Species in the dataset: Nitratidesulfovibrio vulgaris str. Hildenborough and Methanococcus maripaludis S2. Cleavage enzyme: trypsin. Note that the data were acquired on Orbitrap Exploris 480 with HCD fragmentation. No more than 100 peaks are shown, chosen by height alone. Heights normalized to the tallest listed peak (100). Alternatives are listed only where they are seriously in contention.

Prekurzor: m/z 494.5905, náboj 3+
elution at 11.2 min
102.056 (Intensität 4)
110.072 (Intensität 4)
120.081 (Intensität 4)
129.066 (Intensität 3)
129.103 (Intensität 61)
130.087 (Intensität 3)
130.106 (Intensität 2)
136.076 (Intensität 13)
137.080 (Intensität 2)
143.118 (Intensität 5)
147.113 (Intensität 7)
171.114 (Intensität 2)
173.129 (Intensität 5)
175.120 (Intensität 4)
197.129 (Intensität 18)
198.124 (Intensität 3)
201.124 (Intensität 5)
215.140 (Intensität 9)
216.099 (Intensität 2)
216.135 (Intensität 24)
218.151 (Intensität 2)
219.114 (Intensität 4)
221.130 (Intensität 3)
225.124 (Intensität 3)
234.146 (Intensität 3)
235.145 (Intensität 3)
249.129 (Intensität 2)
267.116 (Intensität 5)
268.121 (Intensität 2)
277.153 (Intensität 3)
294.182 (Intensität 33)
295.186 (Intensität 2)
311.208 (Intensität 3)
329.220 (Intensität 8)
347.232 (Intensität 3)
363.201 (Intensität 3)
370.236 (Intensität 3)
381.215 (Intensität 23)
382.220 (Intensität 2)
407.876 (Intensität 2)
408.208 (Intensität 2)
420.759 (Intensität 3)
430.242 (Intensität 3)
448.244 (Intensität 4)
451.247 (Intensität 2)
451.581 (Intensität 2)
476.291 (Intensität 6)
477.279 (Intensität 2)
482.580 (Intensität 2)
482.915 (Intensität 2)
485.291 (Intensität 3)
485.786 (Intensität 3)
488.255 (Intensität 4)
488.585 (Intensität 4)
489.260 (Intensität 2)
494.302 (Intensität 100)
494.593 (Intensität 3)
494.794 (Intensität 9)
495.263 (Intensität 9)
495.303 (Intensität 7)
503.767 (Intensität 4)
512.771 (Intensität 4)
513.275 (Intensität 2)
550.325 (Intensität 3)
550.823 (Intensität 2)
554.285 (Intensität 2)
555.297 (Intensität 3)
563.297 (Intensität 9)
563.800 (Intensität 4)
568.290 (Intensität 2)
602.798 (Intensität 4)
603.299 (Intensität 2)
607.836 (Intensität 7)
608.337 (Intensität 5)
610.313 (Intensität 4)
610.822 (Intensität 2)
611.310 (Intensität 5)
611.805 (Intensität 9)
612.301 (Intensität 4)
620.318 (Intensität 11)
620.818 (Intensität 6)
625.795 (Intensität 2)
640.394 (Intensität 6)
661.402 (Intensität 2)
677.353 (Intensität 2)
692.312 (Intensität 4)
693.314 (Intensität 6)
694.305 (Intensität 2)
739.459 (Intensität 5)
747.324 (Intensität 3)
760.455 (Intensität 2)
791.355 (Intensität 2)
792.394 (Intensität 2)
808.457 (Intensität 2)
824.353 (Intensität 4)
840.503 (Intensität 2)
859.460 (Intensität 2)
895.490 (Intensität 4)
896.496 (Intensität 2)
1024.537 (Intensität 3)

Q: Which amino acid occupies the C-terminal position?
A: Residue: lysine (K).

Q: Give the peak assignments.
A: 102.056 -> a1, 120.081 -> immonium F, 129.103 -> y1-18, 130.087 -> y1-17, 130.106 -> y1-18 iso1, 147.113 -> y1, 215.140 -> a2, 225.124 -> b2-18, 448.244 -> y7(2+), 488.585 -> p-18(3+), 494.593 -> p(3+), 503.767 -> y8-18(2+), 512.771 -> y8(2+), 513.275 -> y8(2+) iso1, 554.285 -> y9-18(2+), 563.297 -> y9(2+), 563.800 -> y9(2+) iso1, 611.310 -> y10-18(2+), 611.805 -> y10-17(2+), 612.301 -> y10-17(2+) iso1, 620.318 -> y10(2+), 620.818 -> y10(2+) iso1, 661.402 -> y5, 808.457 -> y6, 895.490 -> y7, 896.496 -> y7 iso1, 1024.537 -> y8

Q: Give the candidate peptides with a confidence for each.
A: EINTESFEKKEK, probability 99%

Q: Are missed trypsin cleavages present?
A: After K9 and K10; 2 in total.